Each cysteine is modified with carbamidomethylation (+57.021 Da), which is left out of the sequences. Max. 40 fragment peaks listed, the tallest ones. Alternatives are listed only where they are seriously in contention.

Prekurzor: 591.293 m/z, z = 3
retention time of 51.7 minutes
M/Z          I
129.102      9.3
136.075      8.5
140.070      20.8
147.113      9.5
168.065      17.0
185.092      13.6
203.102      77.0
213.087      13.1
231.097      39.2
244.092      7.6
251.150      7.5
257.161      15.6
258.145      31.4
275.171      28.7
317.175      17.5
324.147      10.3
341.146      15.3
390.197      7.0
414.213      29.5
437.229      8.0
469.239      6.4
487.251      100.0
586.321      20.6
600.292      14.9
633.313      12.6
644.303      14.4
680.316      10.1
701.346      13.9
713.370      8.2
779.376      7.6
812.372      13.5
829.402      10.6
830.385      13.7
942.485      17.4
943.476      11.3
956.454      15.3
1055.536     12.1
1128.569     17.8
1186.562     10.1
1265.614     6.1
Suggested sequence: TEYIHWIQDVPDQK
Confidence in the match: 99%
Monoisotopic mass: 1770.8577 Da
Explained intensity: 83%
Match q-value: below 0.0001
Source protein: Pyruvate decarboxylase (SMACR_04539, A0A8S8ZR47)
Neutral mass: 1770.857 Da
Residues whose order the peaks leave open: T1-E2, Y3-I4
Peak labels:
| m/z | ion |
|---|---|
| 147.113 | y1 |
| 275.171 | y2 |
| 390.197 | y3 |
| 487.251 | y4 |
| 586.321 | y5 |
| 701.346 | y6 |
| 829.402 | y7 |
| 942.485 | y8 |
| 1128.569 | y9 |
| 1265.614 | y10 |
| 633.313 | y10^2 |
| 231.097 | b2 |
| 644.303 | b5 |
| 830.385 | b6 |
| 943.476 | b7 |
| 1186.562 | b9 |
| 129.102 | y1-H2O |
| 257.161 | y2-H2O |
| 258.145 | y2-NH3 |
| 469.239 | y4-H2O |
| 213.087 | b2-H2O |
| 812.372 | b6-H2O |
| 203.102 | a2 |
| 244.092 | internal QD |
| 251.150 | internal IH |
| 324.147 | internal HW |
| 341.146 | internal PDQ |
| 414.213 | internal YIH |
| 437.229 | internal IHW |
| 600.292 | internal YIHW |
| 136.075 | imm(Y) |

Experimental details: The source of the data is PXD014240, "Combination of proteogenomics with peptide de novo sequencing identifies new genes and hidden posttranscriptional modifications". This one is from Sordaria macrospora. The sample: strain: R19027 (wild type); genotype: wild type; genome: PRJNA391581; material: mycelium; time: 7 days; medium: BMM liquid medium; method: trypsin digestion, pH 8. The digest was prepared with trypsin.